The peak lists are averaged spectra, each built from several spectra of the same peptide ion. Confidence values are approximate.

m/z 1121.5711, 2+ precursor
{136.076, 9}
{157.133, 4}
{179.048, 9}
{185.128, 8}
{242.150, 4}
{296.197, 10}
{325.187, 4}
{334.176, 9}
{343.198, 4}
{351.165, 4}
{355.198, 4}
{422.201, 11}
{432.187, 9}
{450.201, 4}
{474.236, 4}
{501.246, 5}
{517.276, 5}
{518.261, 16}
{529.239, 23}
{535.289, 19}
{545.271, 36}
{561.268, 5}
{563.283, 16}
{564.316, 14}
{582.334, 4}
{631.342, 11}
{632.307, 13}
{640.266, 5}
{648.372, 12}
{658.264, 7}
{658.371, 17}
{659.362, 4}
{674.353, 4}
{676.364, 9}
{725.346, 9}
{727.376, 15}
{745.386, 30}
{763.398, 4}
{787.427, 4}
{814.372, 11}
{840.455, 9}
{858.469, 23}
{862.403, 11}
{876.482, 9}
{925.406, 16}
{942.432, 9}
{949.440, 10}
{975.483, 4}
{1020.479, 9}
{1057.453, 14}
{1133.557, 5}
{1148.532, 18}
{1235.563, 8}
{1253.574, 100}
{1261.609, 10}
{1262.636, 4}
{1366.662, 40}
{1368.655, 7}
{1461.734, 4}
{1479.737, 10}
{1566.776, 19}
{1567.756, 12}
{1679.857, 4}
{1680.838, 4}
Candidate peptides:
* LAGTGYLSILPVDQGVEHSAGAS, probability 99%
Molecular formula: C98H156N26O34; Protein's organism: Escherichia coli; Order not shown by the fragments: L1-A2, G5-Y6, P11-V12, G15-E17, H18-S23
Ions assigned: 136.076 -> immonium Y, 157.133 -> a2, 185.128 -> b2, 242.150 -> b3, 325.187 -> b4-H2O, 334.176 -> GYL internal, 343.198 -> b4, 529.239 -> y6, 535.289 -> a6, 545.271 -> b6-H2O, 563.283 -> b6, 640.266 -> y7-H2O, 648.372 -> a7, 676.364 -> b7, 745.386 -> b8-H2O, 763.398 -> b8, 814.372 -> y9, 858.469 -> b9-H2O, 876.482 -> b9, 925.406 -> y10-NH3, 942.432 -> y10, 1057.453 -> y11, 1235.563 -> y13-H2O, 1253.574 -> y13, 1366.662 -> y14, 1461.734 -> y15-H2O, 1479.737 -> y15, 1566.776 -> y16, 1567.756 -> y16 13C, 1679.857 -> y17, 1680.838 -> y17 13C

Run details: Taxon: Escherichia coli. Ion dissociation was performed by HCD.